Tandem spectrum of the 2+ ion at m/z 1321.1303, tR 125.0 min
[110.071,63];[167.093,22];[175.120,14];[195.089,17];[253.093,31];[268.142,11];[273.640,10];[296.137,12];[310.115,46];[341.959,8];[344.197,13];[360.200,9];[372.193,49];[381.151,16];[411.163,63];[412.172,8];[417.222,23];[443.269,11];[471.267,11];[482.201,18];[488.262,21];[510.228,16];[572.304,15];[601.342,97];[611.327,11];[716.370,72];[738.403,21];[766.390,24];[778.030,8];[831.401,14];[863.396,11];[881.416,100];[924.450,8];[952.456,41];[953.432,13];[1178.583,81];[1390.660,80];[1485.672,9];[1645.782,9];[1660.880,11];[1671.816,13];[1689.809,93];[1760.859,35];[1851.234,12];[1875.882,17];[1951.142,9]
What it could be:
* (pyro)-QFIVTGHDAPTTPDFSLDDIAGGAGR (confidence 0.99)
Mods: cyclisation to pyroglutamate on the N-terminus
Chemical formula: C116H173N31O40
Calculated monoisotopic mass: 2640.2456 Da
Precursor error: +0.2 ppm
Bond coverage: 15 of 25
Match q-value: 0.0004
Marked peaks: 175.12 y1; 360.20 y4; 417.22 y5; 488.26 y6; 601.34 y7; 716.37 y8; 831.40 y9; 1178.58 y12; 1390.66 y14; 1689.81 y17; 1760.86 y18; 1875.88 y19; 372.19 b3; 471.27 b4; 572.30 b5; 766.39 b7; 881.42 b8; 952.46 b9; 1671.82 y17-H2O; 611.33 b6-H2O; 863.40 b8-H2O; 344.20 a3; 443.27 a4; 167.09 int(GH-CO); 195.09 int(GH); 253.09 int(HD); 296.14 int(TGH); 310.12 int(GHD); 381.15 int(GHDA); 411.16 int(TGHD); 110.07 immonium H

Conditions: Derived from Haloferax volcanii. Conditions of this sample: material: cytoplasmic extract, nickel affinity eluate; extract: His6-tag co-affinity isolation, tryptic digest. Cleaved with trypsin. MS/MS on LTQ Orbitrap Velos, fragmentation by HCD.